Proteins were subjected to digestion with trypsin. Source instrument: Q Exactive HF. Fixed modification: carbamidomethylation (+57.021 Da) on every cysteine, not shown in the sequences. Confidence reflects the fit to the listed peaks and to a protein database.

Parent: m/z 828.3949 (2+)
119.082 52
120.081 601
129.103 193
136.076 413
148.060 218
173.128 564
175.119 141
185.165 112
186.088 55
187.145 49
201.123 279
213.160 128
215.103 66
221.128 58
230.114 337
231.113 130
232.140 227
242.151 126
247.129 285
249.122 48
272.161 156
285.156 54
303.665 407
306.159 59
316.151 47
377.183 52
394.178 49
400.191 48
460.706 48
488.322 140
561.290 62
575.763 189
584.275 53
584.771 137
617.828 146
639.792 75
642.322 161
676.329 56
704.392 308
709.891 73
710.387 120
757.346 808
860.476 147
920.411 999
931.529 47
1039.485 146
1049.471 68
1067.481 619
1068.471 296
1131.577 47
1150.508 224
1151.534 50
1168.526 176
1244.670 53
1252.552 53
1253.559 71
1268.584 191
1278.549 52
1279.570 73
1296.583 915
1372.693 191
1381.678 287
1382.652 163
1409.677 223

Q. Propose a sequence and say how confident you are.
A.
  RQDLEDYFTQIVE (0.90)

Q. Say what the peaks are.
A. y1 = 148.060; y2 = 247.129; b3 = 400.191; b5 = 642.322; b6 = 757.346; b7 = 920.411; b7(2+) = 460.706; b8 = 1067.481; b9 = 1168.526; b9(2+) = 584.771; b10 = 1296.583; b11 = 1409.677; b8-H2O = 1049.471; b9-H2O = 1150.508; b9-H2O(2+) = 575.763; b10-NH3 = 1279.570; b10-H2O(2+) = 639.792; a8 = 1039.485; a10 = 1268.584; a11 = 1381.678; internal IV-CO = 185.165; internal IV = 213.160; internal FT-CO = 221.128; internal TQ = 230.114; internal FT-H2O = 231.113; internal QI = 242.151; internal FT = 249.122; internal FTQ = 377.183; imm F = 120.081; imm Y = 136.076

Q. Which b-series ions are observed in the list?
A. b3, b5, b6, b7, b8, b9, b10 and b11.

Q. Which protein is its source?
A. ABC transporter ATP-binding protein (IGS65_003065, A0AAX1K4Q4), residues 290 to 302.